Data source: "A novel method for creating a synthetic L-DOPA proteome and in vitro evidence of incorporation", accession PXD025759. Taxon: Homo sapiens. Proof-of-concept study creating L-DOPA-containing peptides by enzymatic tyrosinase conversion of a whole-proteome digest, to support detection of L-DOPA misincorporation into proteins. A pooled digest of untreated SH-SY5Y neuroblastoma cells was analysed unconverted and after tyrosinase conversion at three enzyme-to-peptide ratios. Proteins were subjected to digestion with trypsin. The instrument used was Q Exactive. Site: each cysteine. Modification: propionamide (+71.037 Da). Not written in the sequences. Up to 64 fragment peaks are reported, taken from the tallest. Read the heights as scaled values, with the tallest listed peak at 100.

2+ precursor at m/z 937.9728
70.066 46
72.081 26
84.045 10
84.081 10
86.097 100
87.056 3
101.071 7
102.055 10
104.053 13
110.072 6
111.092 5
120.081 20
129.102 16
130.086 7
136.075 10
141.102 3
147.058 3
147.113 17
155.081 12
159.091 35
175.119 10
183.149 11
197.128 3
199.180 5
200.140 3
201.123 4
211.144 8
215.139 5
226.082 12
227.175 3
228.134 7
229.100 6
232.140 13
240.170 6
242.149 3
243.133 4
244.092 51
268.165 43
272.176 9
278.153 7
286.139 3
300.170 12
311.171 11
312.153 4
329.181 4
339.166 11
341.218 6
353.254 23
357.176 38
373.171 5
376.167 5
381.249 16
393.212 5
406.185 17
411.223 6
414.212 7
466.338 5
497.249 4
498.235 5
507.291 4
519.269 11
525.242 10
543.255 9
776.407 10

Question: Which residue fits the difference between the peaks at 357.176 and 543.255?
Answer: They sit 186.079 apart, and that matches tryptophan (W) (residue mass 186.079).

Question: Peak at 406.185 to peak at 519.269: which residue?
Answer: A residue mass of 113.084, that of leucine or isoleucine (L/I), matches the observed gap of 113.084.

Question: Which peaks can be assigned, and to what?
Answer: y1 175.12; y2 232.14; y3 406.19; y4 519.27; y7 776.41; b2 244.09; b3 357.18; b4 543.26; b2-H2O 226.08; b3-H2O 339.17; b4-H2O 525.24; a1 102.06; a3 329.18; int LT-H2O 197.13; int IL-CO 199.18; int NL-CO 200.14; int SI 201.12; int LT 215.14; int IL 227.18; int NL 228.13; int LW-CO 272.18; int LW 300.17; int LNL 341.22; int DGSI 373.17; int NLW 414.21; imm(E-H2O) 84.05; imm(L/I) 86.10; imm(N) 87.06; imm(W) 159.09

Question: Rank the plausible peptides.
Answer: ENLWLNLTDGSILCGR
Confidence in the match: 99%

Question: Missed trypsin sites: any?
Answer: No, none.

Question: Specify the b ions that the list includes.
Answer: b2, b3 and b4.

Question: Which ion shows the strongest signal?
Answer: The ion imm(L/I) gives the peak at m/z 86.097; it corresponds to the immonium ion of leucine or isoleucine.

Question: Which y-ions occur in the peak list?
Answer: y1, y2, y3, y4 and y7.